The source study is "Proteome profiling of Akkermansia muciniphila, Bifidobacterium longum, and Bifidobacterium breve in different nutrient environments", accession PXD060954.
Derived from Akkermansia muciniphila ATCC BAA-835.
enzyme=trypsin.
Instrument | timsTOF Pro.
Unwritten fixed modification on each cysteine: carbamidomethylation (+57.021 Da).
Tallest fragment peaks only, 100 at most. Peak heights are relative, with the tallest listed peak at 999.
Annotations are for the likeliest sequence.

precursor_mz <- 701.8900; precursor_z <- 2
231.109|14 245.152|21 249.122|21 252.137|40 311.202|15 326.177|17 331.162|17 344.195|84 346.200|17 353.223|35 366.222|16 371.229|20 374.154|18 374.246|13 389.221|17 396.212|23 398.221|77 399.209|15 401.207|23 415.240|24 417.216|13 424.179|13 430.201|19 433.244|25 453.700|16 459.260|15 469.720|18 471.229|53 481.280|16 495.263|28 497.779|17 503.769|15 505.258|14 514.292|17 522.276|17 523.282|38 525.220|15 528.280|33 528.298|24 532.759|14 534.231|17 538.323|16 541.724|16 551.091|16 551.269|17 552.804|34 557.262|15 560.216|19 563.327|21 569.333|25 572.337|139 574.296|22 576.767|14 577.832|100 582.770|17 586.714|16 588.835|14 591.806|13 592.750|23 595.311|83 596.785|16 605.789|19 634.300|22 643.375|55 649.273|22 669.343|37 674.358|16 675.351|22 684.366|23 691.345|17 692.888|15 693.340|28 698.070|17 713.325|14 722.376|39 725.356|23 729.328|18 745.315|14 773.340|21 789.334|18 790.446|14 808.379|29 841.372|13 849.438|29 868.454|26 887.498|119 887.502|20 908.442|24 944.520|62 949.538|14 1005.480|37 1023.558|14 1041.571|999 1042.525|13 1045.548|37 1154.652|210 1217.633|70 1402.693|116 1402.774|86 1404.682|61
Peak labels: 572.337 = y5, 643.375 = y6, 790.446 = y7, 887.498 = y8, 944.520 = y9, 1041.571 = y10, 1154.652 = y11, 577.832 = y11++, 249.122 = b2, 459.260 = b4, 371.229 = y3-NH3, 1023.558 = y10-H2O, 231.109 = b2-H2O, 344.195 = b3-H2O, 692.888 = p-H2O++, 1402.774 = p
Call: FTIPGPFAPSQLK 99%
Formula: C68H103N15O17 | Precursor error: -0.1 ppm | Organism: Akkermansia muciniphila | Precursor neutral mass: 1401.765 Da